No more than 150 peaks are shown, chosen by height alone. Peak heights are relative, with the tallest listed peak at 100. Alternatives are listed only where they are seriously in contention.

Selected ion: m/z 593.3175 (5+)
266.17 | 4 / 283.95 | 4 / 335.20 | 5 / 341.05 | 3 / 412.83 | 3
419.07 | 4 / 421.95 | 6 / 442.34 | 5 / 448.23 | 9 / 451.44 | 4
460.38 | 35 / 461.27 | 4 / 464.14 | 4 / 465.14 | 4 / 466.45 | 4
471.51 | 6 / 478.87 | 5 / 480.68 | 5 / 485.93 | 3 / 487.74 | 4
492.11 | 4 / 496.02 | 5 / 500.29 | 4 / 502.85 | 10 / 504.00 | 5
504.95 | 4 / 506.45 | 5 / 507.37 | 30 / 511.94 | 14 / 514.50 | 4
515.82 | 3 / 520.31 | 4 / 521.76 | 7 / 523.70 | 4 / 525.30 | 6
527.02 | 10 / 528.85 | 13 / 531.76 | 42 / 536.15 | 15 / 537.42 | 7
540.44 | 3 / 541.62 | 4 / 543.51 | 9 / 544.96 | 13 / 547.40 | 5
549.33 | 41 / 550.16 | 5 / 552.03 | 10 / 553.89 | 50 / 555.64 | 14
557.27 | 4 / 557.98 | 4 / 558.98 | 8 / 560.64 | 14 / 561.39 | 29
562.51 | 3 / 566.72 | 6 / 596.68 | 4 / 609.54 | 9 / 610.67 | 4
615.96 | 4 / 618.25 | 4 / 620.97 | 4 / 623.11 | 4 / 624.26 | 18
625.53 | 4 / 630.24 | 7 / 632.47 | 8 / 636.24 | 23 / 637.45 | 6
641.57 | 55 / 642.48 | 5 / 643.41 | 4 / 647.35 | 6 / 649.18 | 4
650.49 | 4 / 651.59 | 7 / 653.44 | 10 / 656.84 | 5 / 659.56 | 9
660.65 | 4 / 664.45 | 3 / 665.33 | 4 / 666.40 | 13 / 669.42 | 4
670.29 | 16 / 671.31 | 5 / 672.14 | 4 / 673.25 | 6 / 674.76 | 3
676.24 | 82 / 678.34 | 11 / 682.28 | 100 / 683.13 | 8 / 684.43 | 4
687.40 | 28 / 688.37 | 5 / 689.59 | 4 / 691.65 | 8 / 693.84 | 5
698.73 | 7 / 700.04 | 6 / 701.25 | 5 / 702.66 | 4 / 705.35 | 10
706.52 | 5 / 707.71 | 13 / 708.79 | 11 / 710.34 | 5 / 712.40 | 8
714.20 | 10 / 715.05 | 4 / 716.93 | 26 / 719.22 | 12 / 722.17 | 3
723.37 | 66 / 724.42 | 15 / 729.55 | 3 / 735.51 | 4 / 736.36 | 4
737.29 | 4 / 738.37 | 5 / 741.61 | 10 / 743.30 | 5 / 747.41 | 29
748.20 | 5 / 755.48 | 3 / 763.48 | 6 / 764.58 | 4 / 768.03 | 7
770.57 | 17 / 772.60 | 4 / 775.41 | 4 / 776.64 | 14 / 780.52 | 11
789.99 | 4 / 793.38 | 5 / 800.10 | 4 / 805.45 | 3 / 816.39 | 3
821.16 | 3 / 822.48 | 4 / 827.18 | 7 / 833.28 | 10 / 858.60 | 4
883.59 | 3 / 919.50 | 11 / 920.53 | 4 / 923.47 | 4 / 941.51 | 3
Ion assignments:
  335.20 y3
  448.23 y4
  549.33 y5
  636.24 y6
  723.37 y7
  822.48 y8
  919.50 y9
  460.38 y9^2
  684.43 b6
  941.51 b8
  641.57 b11^2
  624.26 b16^3
  682.28 b18^3
  776.64 b21^3
  705.35 y7-H2O
  666.40 b6-H2O
  550.16 y5 13C
  706.52 y7-H2O 13C
  724.42 y7 13C
  920.53 y9 13C
Candidate: VTQHFAKEPQDPLKLHSSPVSSTLTSK - 99%
Chemical formula: C131H212N36O42
Error: -1.6 ppm
Share of listed intensity explained: 30%
Bond coverage: 11 of 26
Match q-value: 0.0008
From protein: Protein bassoon (Bsn, O88737)
Location: 1353-1379
Measured neutral mass: 2961.551 Da
Stretches of unproven order: V1-A6, K7-E8, P9-D11, P12-H16, T25-K27

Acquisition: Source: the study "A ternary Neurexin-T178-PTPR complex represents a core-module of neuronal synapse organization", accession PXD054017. The study's record names Mus musculus and Rattus norvegicus. Recorded for this sample: material: brain membrane fraction; treatment: affinity purification with anti-NRX1A; method: Orbitrap Elite, CID top10. The protein sample was treated with trypsin for digestion. For these spectra the fragmentation method was CID. Fragments were measured at unit resolution, so match them within 0.5 m/z.